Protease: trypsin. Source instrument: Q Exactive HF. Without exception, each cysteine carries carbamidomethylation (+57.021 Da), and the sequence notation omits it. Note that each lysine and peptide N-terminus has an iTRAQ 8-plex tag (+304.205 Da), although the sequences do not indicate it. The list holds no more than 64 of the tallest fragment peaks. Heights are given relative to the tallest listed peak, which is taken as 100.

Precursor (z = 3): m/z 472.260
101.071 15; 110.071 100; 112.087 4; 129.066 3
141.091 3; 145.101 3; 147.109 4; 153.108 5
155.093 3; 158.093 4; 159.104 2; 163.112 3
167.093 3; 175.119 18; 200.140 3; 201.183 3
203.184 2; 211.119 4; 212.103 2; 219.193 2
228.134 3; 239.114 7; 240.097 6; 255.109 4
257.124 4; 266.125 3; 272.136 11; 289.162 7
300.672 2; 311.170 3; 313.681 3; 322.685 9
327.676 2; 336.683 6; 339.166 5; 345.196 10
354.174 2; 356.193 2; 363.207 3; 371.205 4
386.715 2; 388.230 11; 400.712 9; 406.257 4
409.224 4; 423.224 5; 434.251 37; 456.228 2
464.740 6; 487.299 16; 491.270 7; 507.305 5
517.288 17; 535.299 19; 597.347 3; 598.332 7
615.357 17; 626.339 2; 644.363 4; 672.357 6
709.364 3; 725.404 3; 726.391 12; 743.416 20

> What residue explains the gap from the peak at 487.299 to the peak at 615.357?
Peak-to-peak difference 128.058; matches glutamine (Q), residue mass 128.059.

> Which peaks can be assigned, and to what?
y1 +R 175.119
y2 +N 289.162
y3 +V 388.230
y4 +V 487.299
y5 +Q 615.357
y6 +Q 743.416
y8^2 +TH 491.270
b1 +E 434.251
b2 +T 535.299
b3 +H 672.357
b3^2 336.683
b4^2 +Q 400.712
b5^2 +Q 464.740
y1-17 158.093
y2-17 272.136
y3-17 371.205
y5-17 598.332
y6-17 726.391
b2-18 517.288
b3-18^2 327.676
b5-17^2 456.228
a1 406.257
a2 507.305
a3 644.363
int(QV-28) 200.140
int(TH-28) 211.119
int(QV) 228.134
int(TH) 239.114
int(QQ) 257.124
int(HQ) 266.125
int(QQV) 356.193
immonium Q 101.071
immonium H 110.071
immonium R-17 112.087

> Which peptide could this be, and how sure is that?
ETHQQVVNR (confidence 99%)

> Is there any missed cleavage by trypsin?
Zero.